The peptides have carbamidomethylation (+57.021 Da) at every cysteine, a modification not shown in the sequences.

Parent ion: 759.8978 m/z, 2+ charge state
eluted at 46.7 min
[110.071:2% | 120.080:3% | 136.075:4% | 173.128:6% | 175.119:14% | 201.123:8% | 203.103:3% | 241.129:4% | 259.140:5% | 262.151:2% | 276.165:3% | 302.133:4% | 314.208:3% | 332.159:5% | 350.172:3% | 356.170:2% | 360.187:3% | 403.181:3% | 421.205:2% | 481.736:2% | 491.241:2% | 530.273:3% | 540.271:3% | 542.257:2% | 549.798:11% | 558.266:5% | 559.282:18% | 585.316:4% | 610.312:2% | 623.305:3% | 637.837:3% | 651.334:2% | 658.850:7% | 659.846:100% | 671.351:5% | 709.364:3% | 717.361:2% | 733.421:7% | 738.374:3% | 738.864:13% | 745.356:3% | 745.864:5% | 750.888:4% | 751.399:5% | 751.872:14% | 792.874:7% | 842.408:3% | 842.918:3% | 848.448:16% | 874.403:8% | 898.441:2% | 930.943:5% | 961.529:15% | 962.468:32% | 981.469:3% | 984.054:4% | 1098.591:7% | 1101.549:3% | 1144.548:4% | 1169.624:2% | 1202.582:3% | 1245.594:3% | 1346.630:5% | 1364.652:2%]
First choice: TTFAHLDGTTVLSR (prob. 99%)
Mods: none; Formula: C66H107N19O22; Protein match: ATP synthase subunit beta (atpD, P26527); Residues: 331-344; Taxon: Synechocystis sp.; Observed mass: 1517.781 Da; Cleavage: one end was not made by the enzyme
Explained peaks: y1 175.12, y2 262.15, y7 733.42, y8 848.45, y9 961.53, y10 1098.59, y10++ 549.80, y11 1169.62, y11++ 585.32, y12++ 658.85, b2 203.10, b3 350.17, b4 421.21, b5 558.27, b6 671.35, b3-H2O 332.16, a5 530.27, p-H2O++ 750.89, TVL internal 314.21, FAH internal 356.17, imm(H) 110.07, imm(F) 120.08

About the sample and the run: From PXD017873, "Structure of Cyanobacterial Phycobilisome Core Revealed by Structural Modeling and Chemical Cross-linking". Taxonomy: Synechocystis sp. PCC 6803 substr. GT-S. Sample conditions: treatment: BS3 chemical cross-linking. Proteins were proteolysed with trypsin. Measured on Q Exactive HF.